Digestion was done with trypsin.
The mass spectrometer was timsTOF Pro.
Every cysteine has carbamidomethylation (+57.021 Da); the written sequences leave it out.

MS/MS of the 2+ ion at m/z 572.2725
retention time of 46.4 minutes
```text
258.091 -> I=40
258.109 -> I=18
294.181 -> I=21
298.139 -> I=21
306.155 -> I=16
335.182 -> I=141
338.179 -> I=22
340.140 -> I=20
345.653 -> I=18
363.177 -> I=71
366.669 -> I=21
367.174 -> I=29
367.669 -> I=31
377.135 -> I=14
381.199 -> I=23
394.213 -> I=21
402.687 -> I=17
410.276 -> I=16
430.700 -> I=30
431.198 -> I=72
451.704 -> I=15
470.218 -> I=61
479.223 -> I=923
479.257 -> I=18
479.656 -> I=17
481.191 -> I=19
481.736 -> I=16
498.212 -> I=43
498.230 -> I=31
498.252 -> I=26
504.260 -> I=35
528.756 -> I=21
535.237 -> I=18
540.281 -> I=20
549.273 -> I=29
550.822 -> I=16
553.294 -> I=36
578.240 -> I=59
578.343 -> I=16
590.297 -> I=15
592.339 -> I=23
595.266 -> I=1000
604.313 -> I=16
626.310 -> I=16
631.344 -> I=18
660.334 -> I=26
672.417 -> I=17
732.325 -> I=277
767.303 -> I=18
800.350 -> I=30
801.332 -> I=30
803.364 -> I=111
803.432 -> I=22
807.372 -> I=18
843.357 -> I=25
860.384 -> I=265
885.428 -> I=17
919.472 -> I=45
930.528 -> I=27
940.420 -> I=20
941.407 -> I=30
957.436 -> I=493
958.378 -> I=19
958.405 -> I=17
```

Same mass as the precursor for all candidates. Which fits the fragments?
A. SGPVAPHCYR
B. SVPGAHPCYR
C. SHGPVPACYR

The answer is SVPGAHPCYR, option B. Ion types: b and y; matched: 6 for A, 12 for B and 3 for C.

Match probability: 0.99
Assigned peaks:
258.091	int. PC
306.155	int. AHP
338.179	y2
363.177	int. PGAH
366.669	y5++
394.213	b5-H2O
430.700	y7++
479.223	y8++
481.191	y3-NH3
498.212	y3
528.756	y9++
549.273	b6
578.240	y4-NH3
595.266	y4
732.325	y5
803.364	y6
843.357	y7-NH3
860.384	y7
940.420	y8-NH3
957.436	y8